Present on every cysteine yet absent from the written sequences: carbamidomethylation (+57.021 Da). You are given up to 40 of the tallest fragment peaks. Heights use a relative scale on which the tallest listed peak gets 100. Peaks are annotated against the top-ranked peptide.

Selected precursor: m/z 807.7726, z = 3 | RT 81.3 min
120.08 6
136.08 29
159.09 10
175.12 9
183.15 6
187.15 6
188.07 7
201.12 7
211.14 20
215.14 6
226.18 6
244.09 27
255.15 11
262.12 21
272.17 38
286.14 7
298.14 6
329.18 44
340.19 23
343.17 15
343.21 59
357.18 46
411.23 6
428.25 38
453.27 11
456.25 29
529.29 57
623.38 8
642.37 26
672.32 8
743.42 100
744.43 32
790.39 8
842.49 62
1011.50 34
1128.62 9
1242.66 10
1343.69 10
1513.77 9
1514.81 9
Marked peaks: [(159.09, "W immonium"), (175.12, "y1"), (183.15, "int PI-CO"), (187.15, "int LT-CO"), (201.12, "int VT"), (211.14, "int PI"), (215.14, "int LT"), (244.09, "b3"), (255.15, "y2-NH3"), (272.17, "y2"), (286.14, "int GDI"), (329.18, "a4"), (340.19, "int PIE"), (343.21, "y3"), (357.18, "b4"), (428.25, "a5"), (453.27, "int PIEI"), (456.25, "b5"), (529.29, "y4"), (623.38, "int PIEIGL"), (642.37, "y5"), (743.42, "y6"), (842.49, "y7"), (1242.66, "y11"), (1343.69, "y12")]
Putative peptide: AGDIVPIEIGLTDGDLVTLWAPR, almost certain
Calculated mass: 2420.2951 Da; Error: +0.3 ppm; Backbone bonds with an ion: 12 of 22; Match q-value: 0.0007; Observed mass: 2420.296 Da

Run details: The protein sample was treated with trypsin for digestion. Instrument: Q Exactive, HCD.